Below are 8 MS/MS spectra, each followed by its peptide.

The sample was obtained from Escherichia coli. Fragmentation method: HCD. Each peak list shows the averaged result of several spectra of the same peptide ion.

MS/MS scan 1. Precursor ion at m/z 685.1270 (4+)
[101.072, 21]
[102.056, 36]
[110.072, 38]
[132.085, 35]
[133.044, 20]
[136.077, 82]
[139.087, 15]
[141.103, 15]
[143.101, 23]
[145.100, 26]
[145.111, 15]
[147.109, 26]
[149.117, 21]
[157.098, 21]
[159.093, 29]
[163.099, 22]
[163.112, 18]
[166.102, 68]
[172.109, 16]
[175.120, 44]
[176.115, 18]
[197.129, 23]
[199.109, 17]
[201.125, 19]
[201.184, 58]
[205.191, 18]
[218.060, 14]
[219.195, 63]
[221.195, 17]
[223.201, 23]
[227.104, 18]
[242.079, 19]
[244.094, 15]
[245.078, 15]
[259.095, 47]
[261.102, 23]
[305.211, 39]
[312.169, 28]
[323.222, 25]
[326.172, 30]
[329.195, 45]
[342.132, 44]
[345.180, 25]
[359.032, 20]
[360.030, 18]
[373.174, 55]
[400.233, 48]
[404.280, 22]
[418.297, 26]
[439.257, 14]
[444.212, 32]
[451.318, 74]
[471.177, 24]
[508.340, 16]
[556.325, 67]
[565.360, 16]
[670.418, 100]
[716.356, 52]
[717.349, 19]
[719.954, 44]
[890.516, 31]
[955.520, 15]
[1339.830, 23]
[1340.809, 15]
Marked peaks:
m/z 175.120: y1+ +R
m/z 329.195: y3+ +PG
m/z 400.233: y4+ +A
m/z 556.325: y6+ +GV
m/z 716.356: y7+ +C(+57.02)
m/z 404.280: b1+ +(+304.21)-V
m/z 1339.830: b9+
m/z 670.418: b9++
m/z 719.954: b10++ +V
m/z 890.516: b13++ +PED
m/z 312.169: y3-NH3+
m/z 326.172: int(VPE)
m/z 342.132: int(PED)
m/z 439.257: int(PLLD)
m/z 471.177: int(PEDE)
m/z 102.056: E immonium
m/z 133.044: C(cam) immonium
m/z 305.211: intact tag
m/z 717.349: y7+ iso1
Putative IDs:
1. (+304.21)-VLLRPLLDDVPEDELC(+57.02)GVAPGR (confidence 90%)
Modifications: an iTRAQ 8-plex tag on the N-terminus and carbamidomethylation on C16; Protein match: Uncharacterized protein YbiU (ybiU, P75791); Order not fixed by the main ion series: L2-D9, P11-D13, E14-L15, G17-V18, P20-G21

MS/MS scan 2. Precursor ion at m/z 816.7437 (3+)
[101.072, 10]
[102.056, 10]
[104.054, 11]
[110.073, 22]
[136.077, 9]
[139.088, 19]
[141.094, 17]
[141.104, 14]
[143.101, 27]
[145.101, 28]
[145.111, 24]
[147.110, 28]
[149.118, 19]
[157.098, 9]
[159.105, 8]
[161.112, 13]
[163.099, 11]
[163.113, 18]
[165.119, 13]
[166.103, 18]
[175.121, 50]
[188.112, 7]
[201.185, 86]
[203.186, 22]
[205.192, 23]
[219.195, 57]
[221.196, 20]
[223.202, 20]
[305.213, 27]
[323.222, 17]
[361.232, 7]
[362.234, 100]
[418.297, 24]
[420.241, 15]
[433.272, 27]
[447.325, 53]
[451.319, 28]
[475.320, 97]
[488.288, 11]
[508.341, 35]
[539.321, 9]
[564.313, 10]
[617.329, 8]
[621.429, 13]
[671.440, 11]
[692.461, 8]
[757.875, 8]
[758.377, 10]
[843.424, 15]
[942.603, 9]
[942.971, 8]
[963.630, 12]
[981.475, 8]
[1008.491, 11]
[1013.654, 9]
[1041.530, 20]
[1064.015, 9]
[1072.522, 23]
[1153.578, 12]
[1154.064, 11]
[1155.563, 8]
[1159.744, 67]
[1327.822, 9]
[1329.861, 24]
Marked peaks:
m/z 175.121: y1+ +R
m/z 488.288: y4+ +LAE
m/z 617.329: y5+ +E
m/z 843.424: y7+ +PE
m/z 1041.530: y9+ +PT
m/z 757.875: y13++
m/z 942.971: y16++ +LQE
m/z 1008.491: y17++ +M
m/z 433.272: b1+ +(+304.21)-Q
m/z 564.313: b2+ +M
m/z 101.072: Q immonium
m/z 102.056: E immonium
m/z 104.054: M immonium
m/z 305.213: intact tag
m/z 758.377: y13++ iso1
Putative IDs:
1. (+304.21)-QMLQEMGREPTPEELAER (confidence 90%)
Modifications: an iTRAQ 8-plex tag on the N-terminus; Protein match: RNA polymerase sigma factor RpoD (rpoD, P00579); Order not fixed by the main ion series: L3-E5, M6-E9, P10-T11, P12-E13, L15-E17

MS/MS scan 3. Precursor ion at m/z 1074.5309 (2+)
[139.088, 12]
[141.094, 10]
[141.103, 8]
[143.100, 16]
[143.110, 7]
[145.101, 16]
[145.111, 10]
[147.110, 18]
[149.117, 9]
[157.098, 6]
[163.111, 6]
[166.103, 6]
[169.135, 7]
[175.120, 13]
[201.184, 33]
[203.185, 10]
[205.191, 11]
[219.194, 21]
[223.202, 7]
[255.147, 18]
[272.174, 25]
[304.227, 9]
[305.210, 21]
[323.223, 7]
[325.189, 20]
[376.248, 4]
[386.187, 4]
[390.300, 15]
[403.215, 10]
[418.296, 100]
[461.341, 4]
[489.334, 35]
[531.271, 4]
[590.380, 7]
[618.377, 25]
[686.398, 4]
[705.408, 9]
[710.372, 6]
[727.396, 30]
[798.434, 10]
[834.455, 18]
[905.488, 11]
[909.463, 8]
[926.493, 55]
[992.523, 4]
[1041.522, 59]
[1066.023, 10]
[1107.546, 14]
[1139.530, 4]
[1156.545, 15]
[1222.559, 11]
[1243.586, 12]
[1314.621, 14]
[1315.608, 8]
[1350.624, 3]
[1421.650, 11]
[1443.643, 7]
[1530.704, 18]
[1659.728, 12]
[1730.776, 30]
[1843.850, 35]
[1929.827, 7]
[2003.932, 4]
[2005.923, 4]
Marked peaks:
m/z 175.120: y1+ +R
m/z 272.174: y2+ +P
m/z 403.215: y3+ +M
m/z 531.271: y4+ +Q
m/z 727.396: y6+ +PV
m/z 798.434: y7+ +A
m/z 926.493: y8+ +Q
m/z 1041.522: y9+ +D
m/z 1156.545: y10+ +N(+0.98)
m/z 1243.586: y11+ +S
m/z 1314.621: y12+ +A
m/z 1443.643: y13+ +E
m/z 1530.704: y14+ +S
m/z 1659.728: y15+ +E
m/z 1730.776: y16+ +A
m/z 418.296: b1+ +(+304.21)-L
m/z 489.334: b2+ +A
m/z 618.377: b3+ +E
m/z 705.408: b4+ +S
m/z 834.455: b5+ +E
m/z 905.488: b6+ +A
m/z 992.523: b7+ +S
m/z 1107.546: b8+ +N(+0.98)
m/z 1222.559: b9+ +D
m/z 1350.624: b10+ +Q
m/z 1421.650: b11+ +A
m/z 255.147: y2-NH3+
m/z 386.187: y3-NH3+
m/z 710.372: y6-NH3+
m/z 909.463: y8-NH3+
m/z 1139.530: y10-NH3+
m/z 390.300: a1+
m/z 461.341: a2+
m/z 590.380: a3+
m/z 1066.023: parent-NH3++
m/z 325.189: int(PVQ)
m/z 305.210: intact tag
m/z 1315.608: y12+ iso1
Putative IDs:
1. (+304.21)-LAESEASN(+0.98)DQAPVQMPR (confidence 99%)
Modifications: an iTRAQ 8-plex tag on the N-terminus and deamidation on N8; Protein match: Z-ring associated protein G (zapG, P0ADW3); Order not fixed by the main ion series: P12-V13

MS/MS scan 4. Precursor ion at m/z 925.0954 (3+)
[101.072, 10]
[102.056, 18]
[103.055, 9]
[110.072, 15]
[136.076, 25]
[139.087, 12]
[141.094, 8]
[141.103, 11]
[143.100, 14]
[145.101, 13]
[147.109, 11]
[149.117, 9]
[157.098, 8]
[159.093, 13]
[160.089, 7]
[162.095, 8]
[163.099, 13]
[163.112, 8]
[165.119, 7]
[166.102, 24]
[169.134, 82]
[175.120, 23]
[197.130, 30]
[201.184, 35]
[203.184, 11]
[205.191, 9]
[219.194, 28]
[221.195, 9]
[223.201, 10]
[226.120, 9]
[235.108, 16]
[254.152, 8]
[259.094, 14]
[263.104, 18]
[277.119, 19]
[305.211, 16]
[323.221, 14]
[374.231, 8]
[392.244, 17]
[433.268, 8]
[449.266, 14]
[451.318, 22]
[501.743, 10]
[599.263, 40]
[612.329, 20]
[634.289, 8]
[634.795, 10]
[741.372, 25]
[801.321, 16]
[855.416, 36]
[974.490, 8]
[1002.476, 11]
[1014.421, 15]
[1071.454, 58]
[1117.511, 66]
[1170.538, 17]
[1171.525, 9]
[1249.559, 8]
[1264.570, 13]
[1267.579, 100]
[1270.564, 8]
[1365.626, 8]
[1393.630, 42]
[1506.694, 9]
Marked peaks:
m/z 175.120: y1+ +R
m/z 599.263: y4+ +C(+57.02)YT
m/z 801.321: y6+ +SD
m/z 1014.421: y9+ +GGV
m/z 1071.454: y10+ +G
m/z 1170.538: y11+ +V
m/z 1267.579: y12+ +P
m/z 634.289: y12++
m/z 392.244: b1+ +(+304.21)-S
m/z 449.266: b2+ +G
m/z 612.329: b3+ +Y
m/z 741.372: b4+ +E
m/z 855.416: b5+ +N
m/z 1002.476: b6+ +F
m/z 1117.511: b7+ +D
m/z 1264.570: b8+ +F
m/z 1393.630: b9+ +E
m/z 1506.694: b10+ +I
m/z 1249.559: y12-H2O+
m/z 974.490: a6+
m/z 1365.626: a9+
m/z 157.098: int(VG)
m/z 169.134: int(PV-CO)
m/z 197.130: int(PV)
m/z 235.108: int(FD-CO)
m/z 254.152: int(PVG)
m/z 263.104: int(FD)
m/z 277.119: int(FE)
m/z 102.056: E immonium
m/z 136.076: Y immonium
m/z 305.211: intact tag
m/z 634.795: y12++ iso1
m/z 1171.525: y11+ iso1
Putative IDs:
1. (+304.21)-SGYENFDFEIPVGGGVSDC(+57.02)YTR (confidence 99%)
Modifications: an iTRAQ 8-plex tag on the N-terminus and carbamidomethylation on C19; Protein match: NADH-quinone oxidoreductase subunit C/D (nuoC, P33599); Order not fixed by the main ion series: G14-V16, S17-D18, C19-T21

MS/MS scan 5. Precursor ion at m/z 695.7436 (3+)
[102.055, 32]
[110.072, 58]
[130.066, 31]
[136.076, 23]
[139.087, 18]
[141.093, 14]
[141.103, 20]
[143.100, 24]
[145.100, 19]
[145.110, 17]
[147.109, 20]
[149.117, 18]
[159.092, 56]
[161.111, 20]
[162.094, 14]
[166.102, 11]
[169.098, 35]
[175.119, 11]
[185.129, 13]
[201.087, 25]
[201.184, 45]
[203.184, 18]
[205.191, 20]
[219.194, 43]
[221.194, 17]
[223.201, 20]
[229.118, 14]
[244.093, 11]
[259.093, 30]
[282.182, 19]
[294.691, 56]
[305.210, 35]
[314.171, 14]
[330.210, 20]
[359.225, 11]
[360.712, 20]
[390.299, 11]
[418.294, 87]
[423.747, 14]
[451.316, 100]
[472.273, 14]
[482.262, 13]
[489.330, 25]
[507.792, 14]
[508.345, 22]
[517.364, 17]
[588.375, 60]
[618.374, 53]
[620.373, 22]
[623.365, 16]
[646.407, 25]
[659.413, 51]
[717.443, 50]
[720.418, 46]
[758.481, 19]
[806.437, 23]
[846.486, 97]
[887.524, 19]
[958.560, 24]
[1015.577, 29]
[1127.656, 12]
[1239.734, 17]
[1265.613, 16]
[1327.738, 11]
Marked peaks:
m/z 451.316: y1+ +K(+304.21)
m/z 588.375: y2+ +H
m/z 294.691: y2++
m/z 659.413: y3+ +A
m/z 330.210: y3++
m/z 758.481: y4+ +V
m/z 887.524: y5+ +E
m/z 958.560: y6+ +A
m/z 1239.734: y9+ +PAL
m/z 620.373: y9++
m/z 418.294: b1+ +(+304.21)-L
m/z 489.330: b2+ +A
m/z 618.374: b3+ +E
m/z 717.443: b4+ +V
m/z 846.486: b5+ +E
m/z 1127.656: b8+ +PAL
m/z 1327.738: b10+ +AE
m/z 390.299: a1+
m/z 141.103: int(PA-CO)
m/z 169.098: int(PA)
m/z 185.129: int(AL)
m/z 201.087: int(AE)
m/z 229.118: int(EV)
m/z 282.182: int(PAL)
m/z 314.171: int(LAE)
m/z 482.262: int(PALAE)
m/z 102.055: E immonium
m/z 110.072: H immonium
m/z 305.210: intact tag
Putative IDs:
1. (+304.21)-LAEVEPALAEVAHK(+304.21) (confidence 99%)
Modifications: an iTRAQ 8-plex tag on the N-terminus and an iTRAQ 8-plex tag on K14; Protein match: D-amino acid dehydrogenase (dadA, P0A6J5); Order not fixed by the main ion series: P6-L8

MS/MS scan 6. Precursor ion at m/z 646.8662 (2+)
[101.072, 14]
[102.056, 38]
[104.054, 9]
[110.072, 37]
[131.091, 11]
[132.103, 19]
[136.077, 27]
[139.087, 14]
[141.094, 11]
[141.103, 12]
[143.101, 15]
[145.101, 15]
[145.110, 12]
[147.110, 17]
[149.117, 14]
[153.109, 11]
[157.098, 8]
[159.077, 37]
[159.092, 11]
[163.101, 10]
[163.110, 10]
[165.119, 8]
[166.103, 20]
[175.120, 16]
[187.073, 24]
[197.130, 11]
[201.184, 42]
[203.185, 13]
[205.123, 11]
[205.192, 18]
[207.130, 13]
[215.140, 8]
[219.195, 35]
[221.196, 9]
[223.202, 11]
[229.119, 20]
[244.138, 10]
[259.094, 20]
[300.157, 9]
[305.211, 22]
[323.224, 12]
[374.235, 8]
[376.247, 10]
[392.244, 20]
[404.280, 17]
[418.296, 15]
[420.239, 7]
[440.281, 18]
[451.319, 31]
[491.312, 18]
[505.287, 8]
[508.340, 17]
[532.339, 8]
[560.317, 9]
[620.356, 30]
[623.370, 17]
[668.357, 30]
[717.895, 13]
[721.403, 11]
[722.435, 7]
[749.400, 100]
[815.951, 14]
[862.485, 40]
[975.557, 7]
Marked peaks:
m/z 132.103: y1+ +L
m/z 392.244: b1+ +(+304.21)-S
m/z 491.312: b2+ +V
m/z 620.356: b3+ +E
m/z 749.400: b4+ +E
m/z 862.485: b5+ +I
m/z 975.557: b6+ +L
m/z 300.157: y3-H2O+
m/z 721.403: a4+
m/z 102.056: E immonium
m/z 305.211: intact tag
Putative IDs:
1. (+304.21)-SVEEILN(+0.98)AL (confidence 99%)
Modifications: an iTRAQ 8-plex tag on the N-terminus and deamidation on N7; Protein match: Isochorismatase family protein YecD (yecD, P0ADI7); Order not fixed by the main ion series: N7-A8

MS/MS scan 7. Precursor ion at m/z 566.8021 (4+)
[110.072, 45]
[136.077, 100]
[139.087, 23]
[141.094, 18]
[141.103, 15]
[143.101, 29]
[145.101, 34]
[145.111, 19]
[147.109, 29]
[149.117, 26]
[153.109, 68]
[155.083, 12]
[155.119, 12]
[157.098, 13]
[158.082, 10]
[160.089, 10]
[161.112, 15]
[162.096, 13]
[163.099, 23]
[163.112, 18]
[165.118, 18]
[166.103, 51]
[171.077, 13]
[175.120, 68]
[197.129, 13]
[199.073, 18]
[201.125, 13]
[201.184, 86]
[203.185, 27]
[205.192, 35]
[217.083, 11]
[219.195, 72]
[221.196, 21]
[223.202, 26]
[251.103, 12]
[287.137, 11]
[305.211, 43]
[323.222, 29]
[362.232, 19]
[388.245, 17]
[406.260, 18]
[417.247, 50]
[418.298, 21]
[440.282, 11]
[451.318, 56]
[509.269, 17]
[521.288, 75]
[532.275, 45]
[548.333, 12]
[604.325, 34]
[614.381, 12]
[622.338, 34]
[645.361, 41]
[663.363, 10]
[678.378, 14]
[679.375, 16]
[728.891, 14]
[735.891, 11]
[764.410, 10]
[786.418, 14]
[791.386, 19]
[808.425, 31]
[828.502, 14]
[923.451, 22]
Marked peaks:
m/z 175.120: y1+ +R
m/z 417.247: y3+ +IE
m/z 532.275: y4+ +D
m/z 645.361: y5+ +L
m/z 808.425: y6+ +Y
m/z 923.451: y7+ +D
m/z 678.378: y8++ +K(+304.21)
m/z 735.891: y9++ +D
m/z 786.418: y10++ +T
m/z 406.260: b1+ +(+304.21)-T
m/z 521.288: b2+ +D
m/z 622.338: b3+ +T
m/z 728.891: b8++
m/z 287.137: y2-NH3+
m/z 791.386: y6-NH3+
m/z 604.325: b3-H2O+
m/z 663.363: int(DK(+304.21)D)
m/z 764.410: int(TDK(+304.21)D)
m/z 136.077: Y immonium
m/z 305.211: intact tag
Putative IDs:
1. (+304.21)-TDTATDK(+304.21)DYLDIER (confidence 99%)
Modifications: an iTRAQ 8-plex tag on the N-terminus and an iTRAQ 8-plex tag on K7; Protein match: Aminopeptidase N (pepN, P04825); Order not fixed by the main ion series: I12-E13

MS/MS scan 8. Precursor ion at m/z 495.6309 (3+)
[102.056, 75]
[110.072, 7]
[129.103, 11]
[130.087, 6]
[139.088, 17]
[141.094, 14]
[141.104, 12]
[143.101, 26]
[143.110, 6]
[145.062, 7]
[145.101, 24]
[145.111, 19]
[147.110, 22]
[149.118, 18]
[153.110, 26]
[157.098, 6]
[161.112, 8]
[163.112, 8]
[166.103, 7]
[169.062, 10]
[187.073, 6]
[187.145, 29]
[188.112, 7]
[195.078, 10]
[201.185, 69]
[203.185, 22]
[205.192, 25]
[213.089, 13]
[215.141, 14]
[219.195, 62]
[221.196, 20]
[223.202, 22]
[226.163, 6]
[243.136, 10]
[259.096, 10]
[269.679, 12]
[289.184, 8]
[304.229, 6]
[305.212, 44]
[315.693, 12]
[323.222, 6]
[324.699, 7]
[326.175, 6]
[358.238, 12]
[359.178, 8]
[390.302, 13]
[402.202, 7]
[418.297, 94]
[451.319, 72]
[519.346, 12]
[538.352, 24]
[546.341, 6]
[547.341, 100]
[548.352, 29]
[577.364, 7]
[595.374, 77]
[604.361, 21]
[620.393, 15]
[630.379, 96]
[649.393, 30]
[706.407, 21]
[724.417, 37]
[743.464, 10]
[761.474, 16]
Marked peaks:
m/z 451.319: y1+ +K(+304.21)
m/z 226.163: y1++
m/z 538.352: y2+ +S
m/z 269.679: y2++
m/z 595.374: y3+ +G
m/z 724.417: y4+ +E
m/z 418.297: b1+ +(+304.21)-L
m/z 547.341: b2+ +E
m/z 761.474: b4+ +TI
m/z 577.364: y3-H2O+
m/z 289.184: y3-H2O++
m/z 706.407: y4-H2O+
m/z 630.379: b3-H2O+
m/z 743.464: b4-H2O+
m/z 390.302: a1+
m/z 519.346: a2+
m/z 620.393: a3+
m/z 145.062: int(GS)
m/z 169.062: int(EG-H2O)
m/z 187.073: int(EG)
m/z 187.145: int(TI-CO)
m/z 215.141: int(TI)
m/z 243.136: int(IE)
m/z 102.056: E immonium
m/z 305.212: intact tag
m/z 548.352: b2+ iso1
Putative IDs:
1. (+304.21)-LETIEGSK(+304.21) (confidence 99%)
Modifications: an iTRAQ 8-plex tag on the N-terminus and an iTRAQ 8-plex tag on K8; Protein match: Pyruvate dehydrogenase E1 component (aceE, P0AFG8); Order not fixed by the main ion series: T3-I4